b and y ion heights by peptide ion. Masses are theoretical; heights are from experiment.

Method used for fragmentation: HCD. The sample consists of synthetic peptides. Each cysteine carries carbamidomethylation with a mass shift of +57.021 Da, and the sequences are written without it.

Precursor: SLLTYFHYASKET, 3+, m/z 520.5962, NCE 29
• 120.066 = 8 y(1)
• 201.123 = 100 b(2)
• 249.108 = 8 y(2)
• 314.207 = 8 b(3)
• 349.671 = 1 y(6)++
• 377.203 = 7 y(3)
• 415.255 = 2 b(4)
• 418.201 = 15 y(7)++
• 464.235 = 8 y(4)
• 491.735 = 17 y(8)++
• 535.272 = 10 y(5)
• 573.267 = 32 y(9)++
• 623.791 = 70 y(10)++
• 680.333 = 100 y(11)++
• 698.336 = 17 y(6)
• 736.875 = 2 y(12)++
• 835.394 = 14 y(7)
• 982.463 = 8 y(8)
• 1145.526 = 6 y(9)
• 1246.574 = 2 y(10)

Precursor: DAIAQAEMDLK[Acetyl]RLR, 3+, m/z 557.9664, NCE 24
• 187.071 = 7 b(2)
• 300.155 = 8 b(3)
• 371.193 = 2 b(4)
• 487.284 = 2 y(7)++
• 551.805 = 4 y(8)++
• 587.324 = 16 y(9)++
• 651.353 = 27 y(10)++
• 686.872 = 100 y(11)++
• 743.414 = 29 y(12)++

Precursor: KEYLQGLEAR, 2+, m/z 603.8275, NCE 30
• 175.119 = 10 y(1)
• 246.156 = 38 y(2)
• 258.145 = 15 b(2)
• 375.199 = 7 y(3)
• 421.208 = 14 b(3)
• 475.259 = 2 y(8)++
• 488.283 = 5 y(4)
• 534.292 = 12 b(4)
• 545.304 = 58 y(5)
• 662.351 = 6 b(5)
• 673.363 = 62 y(6)
• 719.372 = 2 b(6)
• 786.447 = 47 y(7)
• 832.456 = 3 b(7)
• 949.510 = 100 y(8)
• 961.499 = 9 b(8)
• 1032.536 = 2 b(9)
• 1078.553 = 63 y(9)

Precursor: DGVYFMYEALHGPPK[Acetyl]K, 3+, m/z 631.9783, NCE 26
• 147.113 = 3 y(1)
• 173.056 = 6 b(2)
• 272.124 = 29 b(3)
• 353.206 = 2 y(6)++
• 414.271 = 2 y(3)
• 435.187 = 4 b(4)
• 445.266 = 2 y(8)++
• 509.788 = 3 y(9)++
• 511.324 = 11 y(4)
• 568.345 = 14 y(5)
• 591.319 = 20 y(10)++
• 656.840 = 49 y(11)++
• 705.404 = 10 y(6)
• 730.374 = 72 y(12)++
• 811.905 = 100 y(13)++
• 818.488 = 4 y(7)
• 861.440 = 3 y(14)++
• 889.525 = 5 y(8)
• 1018.568 = 5 y(9)
• 1181.631 = 8 y(10)
• 1312.672 = 4 y(11)

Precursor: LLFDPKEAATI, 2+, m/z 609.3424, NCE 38
• 132.102 = 71 y(1)
• 227.175 = 100 b(2)
• 233.150 = 68 y(2)
• 304.187 = 1 y(3)
• 365.211 = 2 y(7)++
• 374.244 = 3 b(3)
• 489.271 = 12 b(4)
• 504.266 = 3 y(5)
• 632.361 = 10 y(6)
• 729.414 = 96 y(7)
• 843.461 = 12 b(7)
• 844.441 = 9 y(8)
• 914.498 = 15 b(8)
• 985.535 = 14 b(9)
• 991.509 = 7 y(9)
• 1086.583 = 4 b(10)
• 1104.594 = 2 y(10)

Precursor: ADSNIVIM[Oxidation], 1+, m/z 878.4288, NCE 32
• 166.053 = 67 y(1)
• 187.071 = 13 b(2)
• 274.103 = 6 b(3)
• 279.137 = 62 y(2)
• 378.206 = 17 y(3)
• 388.146 = 59 b(4)
• 491.290 = 4 y(4)
• 501.230 = 100 b(5)
• 600.299 = 35 b(6)
• 713.383 = 5 b(7)

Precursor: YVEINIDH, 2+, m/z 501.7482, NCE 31
• 156.077 = 45 y(1)
• 263.139 = 69 b(2)
• 271.104 = 64 y(2)
• 384.188 = 20 y(3)
• 392.182 = 21 b(3)
• 420.217 = 3 y(7)++
• 498.231 = 41 y(4)
• 611.315 = 45 y(5)
• 740.357 = 100 y(6)
• 839.426 = 26 y(7)

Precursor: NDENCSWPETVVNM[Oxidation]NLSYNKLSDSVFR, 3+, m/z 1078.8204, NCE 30
• 175.119 = 15 y(1)
• 230.077 = 25 b(2)
• 322.187 = 6 y(2)
• 359.120 = 31 b(3)
• 473.163 = 19 b(4)
• 508.288 = 46 y(4)
• 623.315 = 4 y(5)
• 633.193 = 17 b(5)
• 658.336 = 4 y(11)++
• 710.347 = 23 y(6)
• 823.431 = 19 y(7)
• 902.438 = 15 y(15)++
• 906.305 = 6 b(7)
• 951.526 = 15 y(8)
• 951.973 = 21 y(16)++
• 1001.507 = 13 y(17)++
• 1052.031 = 6 y(18)++
• 1065.569 = 8 y(9)
• 1116.552 = 6 y(19)++
• 1165.078 = 100 y(20)++
• 1228.632 = 6 y(10)
• 1258.118 = 8 y(21)++
• 1315.664 = 19 y(11)